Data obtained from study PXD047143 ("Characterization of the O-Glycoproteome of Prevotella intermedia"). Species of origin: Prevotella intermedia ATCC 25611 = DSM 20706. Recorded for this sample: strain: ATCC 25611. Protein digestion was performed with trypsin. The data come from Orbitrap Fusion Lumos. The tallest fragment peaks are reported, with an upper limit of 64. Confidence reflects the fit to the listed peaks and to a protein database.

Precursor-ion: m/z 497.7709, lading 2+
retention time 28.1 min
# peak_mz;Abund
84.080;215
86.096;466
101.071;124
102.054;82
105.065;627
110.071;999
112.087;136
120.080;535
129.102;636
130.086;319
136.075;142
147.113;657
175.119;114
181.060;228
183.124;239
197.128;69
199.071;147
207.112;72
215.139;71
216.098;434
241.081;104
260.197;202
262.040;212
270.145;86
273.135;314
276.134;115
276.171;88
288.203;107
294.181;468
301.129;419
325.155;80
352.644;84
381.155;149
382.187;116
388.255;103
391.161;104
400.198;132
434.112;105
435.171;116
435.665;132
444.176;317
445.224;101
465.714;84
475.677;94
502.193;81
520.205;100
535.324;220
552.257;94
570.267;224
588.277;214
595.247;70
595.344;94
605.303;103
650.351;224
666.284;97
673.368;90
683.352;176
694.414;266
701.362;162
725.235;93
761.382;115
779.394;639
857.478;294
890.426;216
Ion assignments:
ion	m/z
y1	147.113
y2	294.181
y5	595.344
y6	694.414
y7	857.478
b2	301.129
b3	400.198
b5	588.277
b6	701.362
y1-H2O	129.102
y1-NH3	130.086
y2-H2O	276.171
b3-H2O	382.187
b5-H2O	570.267
b6-H2O	683.352
a2	273.135
a6	673.368
internal TI-H2O	197.128
internal TI	215.139
immonium K-NH3	84.080
immonium L/I	86.096
immonium H	110.071
immonium F	120.080
immonium Y	136.075
Plausible peptides: {"HYVSTIFK": "near certain"}
Mods: none | Chemical formula: C48H71N11O12 | Mass error: -1.1 ppm | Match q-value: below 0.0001 | Observed mass: 993.527 Da